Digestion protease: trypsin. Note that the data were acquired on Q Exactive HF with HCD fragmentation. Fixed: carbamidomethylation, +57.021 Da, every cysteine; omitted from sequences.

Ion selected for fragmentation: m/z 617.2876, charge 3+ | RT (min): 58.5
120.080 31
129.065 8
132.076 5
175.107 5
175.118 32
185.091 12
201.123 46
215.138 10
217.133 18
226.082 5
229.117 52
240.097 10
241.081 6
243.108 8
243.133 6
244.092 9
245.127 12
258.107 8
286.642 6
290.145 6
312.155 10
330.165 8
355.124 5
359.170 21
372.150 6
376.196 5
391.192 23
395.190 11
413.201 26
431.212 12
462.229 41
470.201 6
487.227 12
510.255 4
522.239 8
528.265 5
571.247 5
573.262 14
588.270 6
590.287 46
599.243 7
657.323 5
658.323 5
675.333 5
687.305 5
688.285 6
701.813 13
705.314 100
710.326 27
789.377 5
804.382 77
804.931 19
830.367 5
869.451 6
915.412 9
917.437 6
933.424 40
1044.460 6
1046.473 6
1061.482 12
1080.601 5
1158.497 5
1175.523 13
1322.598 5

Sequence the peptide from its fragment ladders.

The precursor m/z of 617.2876 at charge 3+ translates to a neutral mass of 1848.841 Da.

Start at 19.018 (water plus a proton) and follow the y series from the C-terminus:
y1 175.118: +156.100 = R
y2 290.145: +115.027 = D
y3 391.192: +101.047 = T
y4 462.229: +71.037 = A
y5 590.287: +128.058 = Q
y6 705.314: +115.027 = D
y7 804.382: +99.068 = V
y8 933.424: +129.042 = E
y9 1061.482: +128.058 = Q
y10 1175.523: +114.041 = N
y11 1322.598: +147.075 = F
From the last y ion to the whole peptide (MH+): 527.25 = a gap, left open

The b-ion series, read from the N-terminus, with a start of 1.007 (one proton):
b2 229.117: +228.110 = possibly D + L/I, or E + V, or M + P (order not shown)
b3 330.165: +101.048 = T
b4 431.212: +101.047 = T
b5 528.265: +97.053 = P
b6 675.333: +147.068 = F
b7 789.377: +114.044 = N
b8 917.437: +128.060 = Q
b9 1046.473: +129.036 = E

Partial sequence: [gap 228.110]TTPFNQEVDQATDR.

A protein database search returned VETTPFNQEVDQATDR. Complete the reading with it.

VE weighs 228.111, for the gap of 228.110.
The whole peptide comes to 1848.849 Da, against 1848.841 measured.

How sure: 0.99
Marked peaks: {"175.118": "y1", "290.145": "y2", "391.192": "y3", "462.229": "y4", "590.287": "y5", "705.314": "y6", "804.382": "y7", "933.424": "y8", "1061.482": "y9", "1175.523": "y10", "588.270": "y10(2+)", "1322.598": "y11", "710.326": "y12(2+)", "229.117": "b2", "330.165": "b3", "431.212": "b4", "528.265": "b5", "675.333": "b6", "789.377": "b7", "917.437": "b8", "1046.473": "b9", "573.262": "y5-NH3", "286.642": "y5-H2O(2+)", "687.305": "y6-H2O", "688.285": "y6-NH3", "915.412": "y8-H2O", "1044.460": "y9-NH3", "522.239": "y9-H2O(2+)", "1158.497": "y10-NH3", "701.813": "y12-NH3(2+)", "312.155": "b3-H2O", "413.201": "b4-H2O", "510.255": "b5-H2O", "657.323": "b6-H2O", "201.123": "a2", "217.133": "internal PF-CO", "240.097": "internal QE-H2O", "243.108": "internal NQ", "244.092": "internal DQ", "245.127": "internal PF", "258.107": "internal QE", "359.170": "internal PFN", "372.150": "internal NQE", "487.227": "internal PFNQ", "120.080": "imm. F"}